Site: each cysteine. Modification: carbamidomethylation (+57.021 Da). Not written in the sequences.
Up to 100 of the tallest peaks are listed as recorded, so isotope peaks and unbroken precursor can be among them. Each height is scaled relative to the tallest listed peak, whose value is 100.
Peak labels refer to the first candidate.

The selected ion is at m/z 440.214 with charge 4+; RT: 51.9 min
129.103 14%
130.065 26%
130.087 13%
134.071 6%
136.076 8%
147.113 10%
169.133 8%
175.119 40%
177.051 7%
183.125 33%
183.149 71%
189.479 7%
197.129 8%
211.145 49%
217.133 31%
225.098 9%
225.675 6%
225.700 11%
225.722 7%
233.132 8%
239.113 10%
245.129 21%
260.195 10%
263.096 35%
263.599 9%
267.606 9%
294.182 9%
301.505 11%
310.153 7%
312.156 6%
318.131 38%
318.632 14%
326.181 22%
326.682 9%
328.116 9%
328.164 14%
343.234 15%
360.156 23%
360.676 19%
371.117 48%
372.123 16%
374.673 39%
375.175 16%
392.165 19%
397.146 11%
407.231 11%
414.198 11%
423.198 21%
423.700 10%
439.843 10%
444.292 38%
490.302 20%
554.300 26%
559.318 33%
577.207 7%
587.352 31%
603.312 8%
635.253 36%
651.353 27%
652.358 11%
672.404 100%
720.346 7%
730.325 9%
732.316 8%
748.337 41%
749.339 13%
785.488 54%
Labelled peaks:
748.337,b7
374.673,b7++
318.131,b6++
635.253,b6
587.352,y5-CH4SO
651.353,y5
554.300,y4
360.156,int PFD
326.181,y5++
423.198,b8++
490.302,y4-CH4SO
392.165,int PFM[+15.9949]
375.175,b7++ M+1
343.234,y3-CH4SO
129.103,y1-H2O
318.632,b6++ M+1
749.339,b7 M+1
130.087,y1-NH3
397.146,int SHGD
407.231,y3
652.358,y5 M+1
414.198,b8-H2O++
260.195,y2
147.113,y1
423.700,b8++ M+1
239.113,b2
294.182,y5-CH4SO++
730.325,b7-H2O
326.682,y5++ M+1
720.346,a7
Top hit: THSHGDLPFDPFM[+15.9949]IK (0.99)
Species: Streptomyces peucetius | Measured neutral mass: 1756.827 Da

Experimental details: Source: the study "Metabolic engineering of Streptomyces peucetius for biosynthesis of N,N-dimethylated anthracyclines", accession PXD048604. The sample was prepared from Streptomyces peucetius subsp. caesius. Proteolysis: trypsin. Instrument used: Q Exactive HF. Fragmentation used: HCD.